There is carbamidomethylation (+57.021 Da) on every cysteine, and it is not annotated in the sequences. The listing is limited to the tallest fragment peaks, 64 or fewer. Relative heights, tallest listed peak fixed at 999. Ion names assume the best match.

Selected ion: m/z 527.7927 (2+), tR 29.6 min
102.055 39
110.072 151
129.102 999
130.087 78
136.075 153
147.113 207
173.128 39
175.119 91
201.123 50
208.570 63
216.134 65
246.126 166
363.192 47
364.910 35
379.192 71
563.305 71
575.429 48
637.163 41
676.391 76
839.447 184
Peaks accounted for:
147.113 → y1+ +K
363.192 → y3+ +SE
563.305 → y5+ +SL
676.391 → y6+ +I
839.447 → y7+ +Y
216.134 → b2+ +SK
379.192 → b3+ +Y
129.102 → y1-H2O+
130.087 → y1-NH3+
102.055 → imm(E)
136.075 → imm(Y)
Best match: SKYISLSEK
Confidence: 0.99
Mods: none | Formula: C47H79N11O16 | Monoisotopic mass: 1053.5706 Da | From protein: Phosphatidylinositol 4-kinase alpha (PI4KA, P42356) | Protein's organism: Homo sapiens | Observed mass: 1053.571 Da | Order not fixed by the main ion series: S1-K2, S5-L6, S7-E8

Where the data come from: This sample is of Homo sapiens origin. Biopsies homogenised in RIPA with inhibitors; pools of five per outcome separated by SDS-PAGE, lanes cut into horizontal slices, in-gel reduction, alkylation and trypsin digestion; nano-UHPLC-MS/MS on Q Exactive HF, label-free. Sample details: run type: fraction series; material: kidney cortex biopsy, pooled; fraction: gel slice 05. Digested with trypsin. MS/MS acquired on Q Exactive HF.